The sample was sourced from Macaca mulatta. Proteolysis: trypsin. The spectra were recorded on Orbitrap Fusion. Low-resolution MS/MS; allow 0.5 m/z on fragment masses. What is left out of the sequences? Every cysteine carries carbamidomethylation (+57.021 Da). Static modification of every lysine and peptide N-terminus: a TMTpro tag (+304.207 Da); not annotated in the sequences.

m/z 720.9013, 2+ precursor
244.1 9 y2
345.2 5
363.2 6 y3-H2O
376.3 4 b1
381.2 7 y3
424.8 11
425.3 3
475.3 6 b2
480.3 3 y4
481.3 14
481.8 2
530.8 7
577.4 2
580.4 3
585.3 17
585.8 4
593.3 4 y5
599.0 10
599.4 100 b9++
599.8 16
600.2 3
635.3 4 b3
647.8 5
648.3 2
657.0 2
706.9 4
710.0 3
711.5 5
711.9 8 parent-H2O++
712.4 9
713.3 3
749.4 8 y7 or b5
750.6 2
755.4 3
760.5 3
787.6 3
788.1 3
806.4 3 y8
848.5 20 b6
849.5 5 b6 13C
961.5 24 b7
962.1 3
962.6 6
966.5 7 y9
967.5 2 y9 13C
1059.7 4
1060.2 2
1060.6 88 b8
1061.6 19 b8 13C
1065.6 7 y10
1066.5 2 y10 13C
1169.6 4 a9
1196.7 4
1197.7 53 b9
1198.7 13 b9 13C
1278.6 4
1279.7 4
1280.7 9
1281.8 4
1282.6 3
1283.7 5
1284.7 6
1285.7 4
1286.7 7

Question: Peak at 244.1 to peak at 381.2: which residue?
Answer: Observed difference: 137.1. Matching residue: histidine (H). Residue mass: 137.1.

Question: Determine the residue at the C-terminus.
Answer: Glutamine, written Q.

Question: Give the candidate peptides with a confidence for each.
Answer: AVCGGVLVHPQ
Chance of being right: 99%

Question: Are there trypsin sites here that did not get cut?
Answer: Missed cleavages: none.

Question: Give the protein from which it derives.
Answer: Prostate-specific antigen (KLK3, P33619), residues 48 to 58; number of other genes with the same peptide: 2.